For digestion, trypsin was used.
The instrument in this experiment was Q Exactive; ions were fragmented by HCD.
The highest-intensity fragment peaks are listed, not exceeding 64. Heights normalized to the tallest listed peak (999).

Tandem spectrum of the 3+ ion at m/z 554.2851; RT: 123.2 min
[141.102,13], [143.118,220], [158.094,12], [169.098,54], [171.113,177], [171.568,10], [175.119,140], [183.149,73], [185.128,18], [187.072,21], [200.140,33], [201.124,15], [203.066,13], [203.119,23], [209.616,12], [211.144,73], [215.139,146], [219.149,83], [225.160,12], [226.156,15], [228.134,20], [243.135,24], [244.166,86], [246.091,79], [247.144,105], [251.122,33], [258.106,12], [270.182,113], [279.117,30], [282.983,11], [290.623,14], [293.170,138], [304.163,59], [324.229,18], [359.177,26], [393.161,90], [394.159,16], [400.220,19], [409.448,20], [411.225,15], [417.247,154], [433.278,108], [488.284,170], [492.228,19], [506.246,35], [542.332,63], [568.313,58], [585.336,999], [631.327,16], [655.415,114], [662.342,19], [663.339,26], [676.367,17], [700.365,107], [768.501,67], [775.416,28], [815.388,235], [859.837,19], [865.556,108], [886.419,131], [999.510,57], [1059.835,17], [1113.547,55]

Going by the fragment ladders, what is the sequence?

For the precursor at m/z 554.2851 in charge state 3+, the neutral mass is 1659.833 Da.

Here is the y series, read from the C-terminus and starting from water plus a proton (19.018):
y1 175.119: +156.101 = R
y2 304.163: +129.044 = E
y4 488.284: +184.121 = a mass that would fit A + L/I
y5 585.336: +97.052 = P
y6 700.365: +115.029 = D
y7 815.388: +115.023 = D
y8 886.419: +71.031 = A
y9 999.510: +113.091 = L/I
y10 1113.547: +114.037 = N
Interval from the last y ion to the full peptide (MH+): 547.29 = unidentified residues

From the N-terminus, the b series, with one proton (1.007) as its origin:
b2 171.113: +170.106 = a mass that would fit A + V, or G + L/I
b3 270.182: +99.069 = V
b4 417.247: +147.065 = F
b6 662.342: +245.095 = a mass that would fit M + N
b7 775.416: +113.074 = L/I

Joining the ladders at b 417.247 and y 1113.547: 131.05 = M

Result: <gap 170.106>VFMNLADDP<gap 184.121>ER, incomplete where a mass is shown. Any L could be I.

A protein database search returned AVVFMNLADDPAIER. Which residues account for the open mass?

AV weighs 170.106, for the gap of 170.106.
AI weighs 184.121, for the gap of 184.121.
Calculated mass 1659.829 Da; observed 1659.833 Da.

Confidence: near certain, 99%
Annotated peaks: internal PA-CO at 141.102, a2 at 143.118, y1-NH3 at 158.094, internal PA at 169.098, b2 at 171.113, y1 at 175.119, internal LA at 185.128, internal AD at 187.072, internal NL-CO at 200.140, internal IE-CO at 215.139, internal VF-CO at 219.149, internal NL at 228.134, internal IE at 243.135, internal MN at 246.091, internal VF at 247.144, internal FM-CO at 251.122, b3 at 270.182, internal FM at 279.117, y5^2 at 293.170, y2 at 304.163, internal MNL at 359.177, internal FMN at 393.161, y3-NH3 at 400.220, internal PAIE at 411.225, b4 at 417.247, y4 at 488.284, internal VFMN at 492.228, internal FMNL at 506.246, y5-NH3 at 568.313, y5 at 585.336, b6 at 662.342, y6 at 700.365, b7 at 775.416, y7 at 815.388, y8 at 886.419, y9 at 999.510, y10 at 1113.547